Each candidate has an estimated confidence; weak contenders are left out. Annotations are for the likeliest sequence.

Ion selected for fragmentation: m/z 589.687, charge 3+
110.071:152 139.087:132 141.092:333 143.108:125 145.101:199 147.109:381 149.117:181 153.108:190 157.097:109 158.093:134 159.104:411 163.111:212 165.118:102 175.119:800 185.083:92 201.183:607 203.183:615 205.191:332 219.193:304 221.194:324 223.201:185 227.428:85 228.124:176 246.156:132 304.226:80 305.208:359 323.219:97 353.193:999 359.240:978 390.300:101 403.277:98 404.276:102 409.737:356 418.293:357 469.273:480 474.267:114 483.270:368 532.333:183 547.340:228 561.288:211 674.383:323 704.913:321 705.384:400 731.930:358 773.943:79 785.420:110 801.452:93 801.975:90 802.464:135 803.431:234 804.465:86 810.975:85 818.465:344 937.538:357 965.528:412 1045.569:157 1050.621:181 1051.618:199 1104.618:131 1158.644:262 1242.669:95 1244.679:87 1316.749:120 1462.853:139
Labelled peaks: 175.12 [y1 +R] | 246.16 [y2 +A] | 359.24 [y3 +L] | 474.27 [y4 +D] | 561.29 [y5 +S] | 674.38 [y6 +L] | 803.43 [y7 +E] | 418.29 [b1 +(itraq8)-I] | 532.33 [b2 +N] | 547.34 [b4++ +K(itraq8)E] | 704.91 [b7++ +LSD] | 158.09 [y1-NH3] | 785.42 [y7-H2O] | 390.30 [a1]
Peptide call: (itraq8)-INK(itraq8)ELSDLAR
Confidence: 0.99
Modified residues: an iTRAQ 8-plex tag on the N-terminus and an iTRAQ 8-plex tag on K3
Monoisotopic mass: 1766.0512 Da
Share of listed intensity explained: 26%
Cleavages seen: 9 of 9
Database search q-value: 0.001

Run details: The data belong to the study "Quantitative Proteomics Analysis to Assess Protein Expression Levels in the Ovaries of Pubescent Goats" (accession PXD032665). The material is from Capra hircus. Sample conditions: strain: Anhui white goat; material: ovary; itraq mix: prepubertal and pubertal ovaries. Proteolysis: trypsin. Which instrument? Q Exactive HF.